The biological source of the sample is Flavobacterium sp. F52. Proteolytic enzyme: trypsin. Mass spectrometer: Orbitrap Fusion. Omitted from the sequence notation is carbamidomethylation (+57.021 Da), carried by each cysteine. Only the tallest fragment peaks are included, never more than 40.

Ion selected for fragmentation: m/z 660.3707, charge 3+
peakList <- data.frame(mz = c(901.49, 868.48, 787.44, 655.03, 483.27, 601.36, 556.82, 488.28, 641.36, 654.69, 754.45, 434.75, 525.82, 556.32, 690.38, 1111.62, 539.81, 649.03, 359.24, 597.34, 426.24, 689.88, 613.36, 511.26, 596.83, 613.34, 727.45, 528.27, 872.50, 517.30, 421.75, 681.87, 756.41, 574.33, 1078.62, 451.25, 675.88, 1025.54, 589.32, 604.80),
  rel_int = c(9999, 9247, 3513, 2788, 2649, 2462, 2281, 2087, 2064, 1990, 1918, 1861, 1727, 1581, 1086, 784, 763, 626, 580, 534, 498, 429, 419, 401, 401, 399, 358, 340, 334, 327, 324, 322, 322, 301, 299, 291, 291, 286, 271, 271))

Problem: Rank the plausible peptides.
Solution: IREEILNPINWIELAR
Probability correct: 99%

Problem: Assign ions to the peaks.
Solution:
y3 359.24
y4 488.28
y5 601.36
y6 787.44
y7 901.49
y7^2 451.25
y9 1111.62
y9^2 556.32
y10^2 613.34
b4 528.27
b5 641.36
b6 754.45
b7 868.48
b7^2 434.75
b8^2 483.27
b9 1078.62
b9^2 539.81
b10^2 596.83
b11^2 689.88
b7-NH3^2 426.24
a5 613.36
precursor-NH3^3 654.69
b10^2+i 597.34
precursor-NH3^3+i 655.03

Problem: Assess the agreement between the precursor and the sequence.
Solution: Error in ppm: -4.9 (calculated m/z 660.3739).

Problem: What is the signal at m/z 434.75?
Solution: The peak at m/z 434.75 comes from b7^2, that is, the first 7 residues (IREEILN), charge 2+.

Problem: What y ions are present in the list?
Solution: y3, y4, y5, y6, y7, y9 and y10.

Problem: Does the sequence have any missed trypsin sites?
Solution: 1: after R2.